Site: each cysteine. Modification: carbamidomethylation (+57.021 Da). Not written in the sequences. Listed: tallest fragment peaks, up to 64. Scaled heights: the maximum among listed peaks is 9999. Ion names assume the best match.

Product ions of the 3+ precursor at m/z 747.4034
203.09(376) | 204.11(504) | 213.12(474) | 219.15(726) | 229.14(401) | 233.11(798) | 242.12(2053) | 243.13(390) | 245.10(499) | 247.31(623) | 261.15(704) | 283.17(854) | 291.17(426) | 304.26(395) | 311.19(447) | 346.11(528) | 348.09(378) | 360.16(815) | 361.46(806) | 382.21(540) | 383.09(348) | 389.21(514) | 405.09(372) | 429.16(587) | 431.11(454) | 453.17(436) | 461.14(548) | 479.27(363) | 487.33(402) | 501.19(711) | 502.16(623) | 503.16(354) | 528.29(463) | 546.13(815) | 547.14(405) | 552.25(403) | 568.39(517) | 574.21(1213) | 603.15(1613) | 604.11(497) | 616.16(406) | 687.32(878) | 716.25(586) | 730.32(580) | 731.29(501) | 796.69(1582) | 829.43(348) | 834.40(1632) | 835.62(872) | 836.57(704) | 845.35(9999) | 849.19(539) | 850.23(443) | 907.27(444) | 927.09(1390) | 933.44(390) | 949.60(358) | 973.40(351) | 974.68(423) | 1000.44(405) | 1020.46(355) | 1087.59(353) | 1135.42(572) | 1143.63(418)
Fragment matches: y2 = 204.11, y3 = 291.17, y4 = 348.09, y6 = 546.13, y7 = 603.15, y8 = 716.25, y9 = 829.43, y16²⁺ = 796.69, y17²⁺ = 845.35, b3 = 242.12, b4 = 389.21, b5 = 552.25, y7+i = 604.11
Best hit: AAVFYPPNGLHMLLLGPTGSGK
Probability correct: 99%
Modifications: none | Molecular formula: C104H162N26O27S | Bonds covered: 11 of 21 | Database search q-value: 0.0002 | Source protein: Transcriptional regulatory protein LevR (levR, P23914) | Taxon: Bacillus subtilis | Observed mass: 2239.188 Da

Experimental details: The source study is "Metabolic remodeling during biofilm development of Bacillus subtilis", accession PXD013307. Taxon: Bacillus subtilis subsp. subtilis NCIB 3610 = ATCC 6051 = DSM 10. The sample: strain: NCIB 3610; material: pellicle biofilm cells; time: 32 h. Protein digestion was performed with trypsin. Fragmentation technique: HCD. The fragment scans are low resolution (about ±0.5 m/z).